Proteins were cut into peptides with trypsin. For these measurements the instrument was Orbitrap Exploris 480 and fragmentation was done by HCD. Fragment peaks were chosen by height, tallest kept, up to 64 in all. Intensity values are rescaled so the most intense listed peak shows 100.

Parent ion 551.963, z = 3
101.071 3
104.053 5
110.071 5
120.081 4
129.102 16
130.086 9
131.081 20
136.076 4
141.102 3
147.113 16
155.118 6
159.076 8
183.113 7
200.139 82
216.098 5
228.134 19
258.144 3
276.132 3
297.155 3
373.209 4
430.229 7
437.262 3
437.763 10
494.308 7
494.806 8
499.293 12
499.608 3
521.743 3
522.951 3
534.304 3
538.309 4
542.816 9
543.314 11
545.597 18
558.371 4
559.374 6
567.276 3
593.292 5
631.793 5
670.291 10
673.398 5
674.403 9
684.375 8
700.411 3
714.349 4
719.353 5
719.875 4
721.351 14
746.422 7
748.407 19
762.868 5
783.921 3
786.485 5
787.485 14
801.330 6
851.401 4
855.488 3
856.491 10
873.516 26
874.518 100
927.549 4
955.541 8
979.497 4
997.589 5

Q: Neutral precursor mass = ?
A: Using (m/z − 1.00728) × 3, the mass is 1652.867 Da.

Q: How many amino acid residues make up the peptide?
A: Peptide length = 14 residues.

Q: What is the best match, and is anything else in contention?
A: SAGAFLKKHFYEQK
Posterior probability: 0.99

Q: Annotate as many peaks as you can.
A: 101.071 [Imm-Q]; 110.071 [Imm-H]; 120.081 [Imm-F]; 129.102 [y1-H2O+]; 130.086 [y1-NH3+]; 131.081 [a2+]; 136.076 [Imm-Y]; 147.113 [y1+]; 159.076 [b2+]; 216.098 [b3+]; 258.144 [y2-NH3+]; 522.951 [y13+++]; 567.276 [y4+]; 684.375 [y10++]; 714.349 [y5+]; 748.407 [y12++]; 783.921 [y13++]; 851.401 [y6+]; 979.497 [y7+]
Probably co-isolated: QSSNRNMLGAYGPEK [z=3] - 373.209 [y3+]; 430.229 [y4+]; 593.292 [y5+]; 721.351 [y7+]